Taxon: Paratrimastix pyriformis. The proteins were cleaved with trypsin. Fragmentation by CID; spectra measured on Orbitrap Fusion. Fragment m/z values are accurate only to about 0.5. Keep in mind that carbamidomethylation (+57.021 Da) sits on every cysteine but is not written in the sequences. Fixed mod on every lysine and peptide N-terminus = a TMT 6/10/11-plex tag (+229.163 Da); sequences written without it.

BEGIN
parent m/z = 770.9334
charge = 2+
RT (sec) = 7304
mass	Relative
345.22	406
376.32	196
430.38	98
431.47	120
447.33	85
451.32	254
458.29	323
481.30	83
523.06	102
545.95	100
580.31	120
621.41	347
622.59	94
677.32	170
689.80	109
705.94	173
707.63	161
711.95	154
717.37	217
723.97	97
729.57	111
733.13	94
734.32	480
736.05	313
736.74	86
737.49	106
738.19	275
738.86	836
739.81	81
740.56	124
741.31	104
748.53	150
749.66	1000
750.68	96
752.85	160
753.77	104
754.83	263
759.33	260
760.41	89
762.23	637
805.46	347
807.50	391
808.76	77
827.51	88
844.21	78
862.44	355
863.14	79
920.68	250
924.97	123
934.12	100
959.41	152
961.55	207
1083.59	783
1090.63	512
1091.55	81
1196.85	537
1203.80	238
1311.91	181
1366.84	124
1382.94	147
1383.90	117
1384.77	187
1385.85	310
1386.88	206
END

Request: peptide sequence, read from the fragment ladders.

Precursor: m/z 770.9334; charge: 2+; neutral mass: 1539.852 Da.

Here is the y series, read from the C-terminus and starting from water plus a proton (19.018):
y(n) 451.32: +432.30 = a gap that this step does not resolve
y(n) 580.31: +128.99 = E
y(n) 807.50: +227.19 = perhaps A + R, or L/I + N, or Q + V (order unknown)
y(n) 920.68: +113.18 = L/I
y(n) 1083.59: +162.91 = Y
y(n) 1196.85: +113.26 = L/I
Last y ion to whole peptide (MH+): 344.01 = D with the terminal +229.16

b ladder, starting at 1.007 for a proton, read from the N-terminus:
b1 345.22: +344.21 = D with the terminal +229.16
b2 458.29: +113.07 = L/I
b3 621.41: +163.12 = Y
b4 734.32: +112.91 = L/I
b5 805.46: +71.14 = A
b6 862.44: +56.98 = G
b7 961.55: +99.11 = V
b8 1090.63: +129.08 = E
b9 1203.80: +113.17 = L/I
b10 1366.84: +163.04 = Y
MH+ less water exceeds the last b ion by 156.01, corresponding to R

We match the spectrum to DIYLAGVEIYR, calculated mass 1539.850 Da. The steps do not tell L from I, so the letters chosen there are not shown by the ladders.

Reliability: 99%
Assignments: b1 345.22, a2 430.38, y3 451.32, b2 458.29, y4 580.31, b3 621.41, b3 13C 622.59, b4 734.32, parent-H2O 2+ 762.23, b5 805.46, y7 807.50, b6 862.44, y8 920.68, b7 961.55, y9 1083.59, b8 1090.63, b8 13C 1091.55, y10 1196.85, b9 1203.80, b10 1366.84